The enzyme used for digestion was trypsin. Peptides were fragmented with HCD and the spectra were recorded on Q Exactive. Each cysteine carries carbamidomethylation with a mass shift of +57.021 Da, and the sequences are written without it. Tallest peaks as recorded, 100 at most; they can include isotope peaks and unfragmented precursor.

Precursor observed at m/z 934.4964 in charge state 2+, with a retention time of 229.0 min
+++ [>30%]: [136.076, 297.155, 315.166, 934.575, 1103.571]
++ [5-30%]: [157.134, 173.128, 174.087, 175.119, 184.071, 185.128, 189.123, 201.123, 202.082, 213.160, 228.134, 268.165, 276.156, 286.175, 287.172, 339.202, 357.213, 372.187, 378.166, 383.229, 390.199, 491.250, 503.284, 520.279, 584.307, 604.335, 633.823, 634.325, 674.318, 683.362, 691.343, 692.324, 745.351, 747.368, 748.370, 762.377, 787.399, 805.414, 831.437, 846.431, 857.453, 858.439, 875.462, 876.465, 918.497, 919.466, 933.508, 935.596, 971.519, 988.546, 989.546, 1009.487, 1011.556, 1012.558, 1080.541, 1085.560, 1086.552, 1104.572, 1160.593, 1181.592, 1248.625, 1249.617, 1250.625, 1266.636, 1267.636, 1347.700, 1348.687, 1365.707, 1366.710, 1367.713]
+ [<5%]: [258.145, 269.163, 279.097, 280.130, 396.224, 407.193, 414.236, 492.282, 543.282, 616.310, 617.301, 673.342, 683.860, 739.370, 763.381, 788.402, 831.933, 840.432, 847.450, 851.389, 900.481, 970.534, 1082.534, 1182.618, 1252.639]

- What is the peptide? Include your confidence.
  ALTAYNQLLDYVINSLG [0.99]

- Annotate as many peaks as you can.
  136.076 -> imm(Y), 157.134 -> a2, 173.128 -> internal-SL-28, 174.087 -> internal-NS-28, 184.071 -> internal-NS-18, 185.128 -> b2, 189.123 -> y2, 201.123 -> internal-SL, 202.082 -> internal-NS, 213.160 -> internal-VI, 228.134 -> internal-IN, 258.145 -> y3-18, 268.165 -> b3-18, 276.156 -> y3, 279.097 -> internal-DY, 286.175 -> b3, 297.155 -> internal-INS-18, 315.166 -> internal-INS, 339.202 -> b4-18, 357.213 -> b4, 372.187 -> y4-18, 378.166 -> internal-DYV, 390.199 -> y4, 414.236 -> internal-VINS, 491.250 -> internal-LDYV, 492.282 -> a5, 503.284 -> y5, 520.279 -> b5, 616.310 -> b6-18, 634.325 -> b6, 745.351 -> b7-17, 762.377 -> b7, 763.381 -> b7 13C, 857.453 -> b8-18, 858.439 -> b8-17, 875.462 -> b8, 876.465 -> b8 13C, 970.534 -> b9-18, 971.519 -> b9-17, 988.546 -> b9, 989.546 -> b9 13C, 1085.560 -> b10-18, 1086.552 -> b10-17, 1103.571 -> b10, 1104.572 -> b10 13C, 1248.625 -> b11-18, 1249.617 -> b11-17, 1250.625 -> b11-17 13C, 1266.636 -> b11, 1267.636 -> b11 13C, 1347.700 -> b12-18, 1365.707 -> b12, 1366.710 -> b12 13C, 1367.713 -> b12 13C2

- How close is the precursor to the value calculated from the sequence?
  With a calculated m/z of 934.4936, the error comes to +3.0 ppm.

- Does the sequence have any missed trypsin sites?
  The peptide contains none.